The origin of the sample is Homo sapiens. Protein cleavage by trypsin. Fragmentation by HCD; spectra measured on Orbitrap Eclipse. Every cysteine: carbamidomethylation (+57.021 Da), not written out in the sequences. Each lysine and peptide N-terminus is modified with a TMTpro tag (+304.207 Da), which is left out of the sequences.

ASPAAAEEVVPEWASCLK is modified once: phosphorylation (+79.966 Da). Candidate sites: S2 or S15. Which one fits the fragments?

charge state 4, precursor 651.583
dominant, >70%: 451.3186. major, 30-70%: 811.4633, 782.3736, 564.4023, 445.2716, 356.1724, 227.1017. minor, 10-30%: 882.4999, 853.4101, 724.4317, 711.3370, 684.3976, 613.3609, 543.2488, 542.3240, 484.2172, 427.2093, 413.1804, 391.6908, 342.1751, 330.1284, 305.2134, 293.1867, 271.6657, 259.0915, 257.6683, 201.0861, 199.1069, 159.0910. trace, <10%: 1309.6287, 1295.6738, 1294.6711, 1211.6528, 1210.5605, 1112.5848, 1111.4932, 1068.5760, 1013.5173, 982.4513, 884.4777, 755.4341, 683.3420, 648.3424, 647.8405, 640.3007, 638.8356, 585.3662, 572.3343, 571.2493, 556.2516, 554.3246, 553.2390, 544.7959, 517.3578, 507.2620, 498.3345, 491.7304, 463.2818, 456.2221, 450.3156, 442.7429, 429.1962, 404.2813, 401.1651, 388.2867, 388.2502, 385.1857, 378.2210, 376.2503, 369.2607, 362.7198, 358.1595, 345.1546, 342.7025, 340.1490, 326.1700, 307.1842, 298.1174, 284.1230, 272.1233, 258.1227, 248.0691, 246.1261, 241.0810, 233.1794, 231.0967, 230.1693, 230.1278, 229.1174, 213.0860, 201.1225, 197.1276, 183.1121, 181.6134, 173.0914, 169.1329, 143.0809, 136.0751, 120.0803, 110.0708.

The site that agrees with b4 at 711.3370, b5 at 782.3736 and y4 at 811.4633 is S2 and not S15. AS[Phospho]PAAAEEVVPEWASCLK, with S2 as the site.

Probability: 0.99
Marked peaks: 451.3186 is y1, 445.2716 is b2-H3PO4, 564.4023 is y2, 227.1017 is PE internal, 782.3736 is b5, 811.4633 is y4, 159.0910 is Imm-W, 711.3370 is b4, 684.3976 is b5-H3PO4, 613.3609 is b4-H3PO4, 201.0861 is AE internal, 543.2488 is b2, 413.1804 is PEW internal, 724.4317 is y3, 259.0915 is EE internal, 330.1284 is AEE internal, 199.1069 is PE-CO internal, 484.2172 is PEWA internal, 882.4999 is y5, 542.3240 is b3-H3PO4, 853.4101 is b6, 305.2134 is tag ion, 1111.4932 is b8, 648.3424 is y8++ 13C, 755.4341 is b6-H3PO4, 173.0914 is AE-CO internal, 1295.6738 is y8 13C, 376.2503 is b1, 248.0691 is SC internal, 1294.6711 is y8, 640.3007 is b3, 241.0810 is EE-H2O internal, 429.1962 is AEEV internal, 1013.5173 is b8-H3PO4, 647.8405 is y8++, 683.3420 is a4, 1210.5605 is b9, 1068.5760 is y6, 982.4513 is b7, 358.1595 is EEV internal, 229.1174 is EV internal, 201.1225 is EV-CO internal, 1309.6287 is b10, 1211.6528 is b10-H3PO4, 143.0809 is AA internal, 197.1276 is VP internal, 272.1233 is AAE internal, 326.1700 is VPE internal, 884.4777 is b7-H3PO4, 1112.5848 is b9-H3PO4, 258.1227 is WA internal, 362.7198 is y3++, 401.1651 is AAEE internal, 169.1329 is VP-CO internal, 340.1490 is EEV-H2O internal, 571.2493 is PEWAS internal, 231.0967 is EE-CO internal, 345.1546 is WAS internal, 230.1278 is WA-CO internal, 638.8356 is y8-H2O++